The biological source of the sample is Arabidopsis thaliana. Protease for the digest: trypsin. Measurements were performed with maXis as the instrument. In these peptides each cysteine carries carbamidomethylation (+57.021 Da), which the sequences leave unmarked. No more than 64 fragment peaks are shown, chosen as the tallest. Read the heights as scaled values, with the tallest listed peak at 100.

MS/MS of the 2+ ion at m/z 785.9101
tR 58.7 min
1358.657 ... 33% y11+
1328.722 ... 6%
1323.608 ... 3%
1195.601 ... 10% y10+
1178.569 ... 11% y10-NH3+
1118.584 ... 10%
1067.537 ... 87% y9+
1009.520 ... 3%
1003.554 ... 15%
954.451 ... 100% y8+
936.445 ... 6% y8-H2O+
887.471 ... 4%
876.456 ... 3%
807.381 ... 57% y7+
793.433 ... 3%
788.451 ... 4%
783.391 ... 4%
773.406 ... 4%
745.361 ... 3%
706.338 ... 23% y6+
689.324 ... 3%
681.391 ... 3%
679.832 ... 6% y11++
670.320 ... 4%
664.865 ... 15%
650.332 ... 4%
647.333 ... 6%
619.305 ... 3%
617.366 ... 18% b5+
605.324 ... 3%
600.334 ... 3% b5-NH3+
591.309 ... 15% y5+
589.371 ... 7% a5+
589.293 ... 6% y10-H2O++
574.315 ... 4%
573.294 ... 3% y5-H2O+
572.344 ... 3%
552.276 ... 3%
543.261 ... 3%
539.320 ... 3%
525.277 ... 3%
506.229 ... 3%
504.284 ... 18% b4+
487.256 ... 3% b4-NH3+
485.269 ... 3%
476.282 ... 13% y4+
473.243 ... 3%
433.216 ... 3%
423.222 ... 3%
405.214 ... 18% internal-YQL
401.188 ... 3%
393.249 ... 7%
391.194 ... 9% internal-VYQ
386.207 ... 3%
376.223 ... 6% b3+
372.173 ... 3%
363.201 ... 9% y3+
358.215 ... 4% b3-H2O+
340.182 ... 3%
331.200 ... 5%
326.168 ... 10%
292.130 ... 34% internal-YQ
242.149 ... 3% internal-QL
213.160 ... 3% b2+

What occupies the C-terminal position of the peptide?
R, that is, arginine.

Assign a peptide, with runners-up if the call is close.
1) LVYQLFTDDLTSR - very strong, 99%

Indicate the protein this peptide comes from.
Tripeptidyl-peptidase 2 (TPP2, F4JVN6), residues 218 to 230; the same sequence is also encoded elsewhere (other genes: 3).

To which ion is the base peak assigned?
mz=954.451; ion=y8+; description=the last 8 residues (FTDDLTSR), charge 1+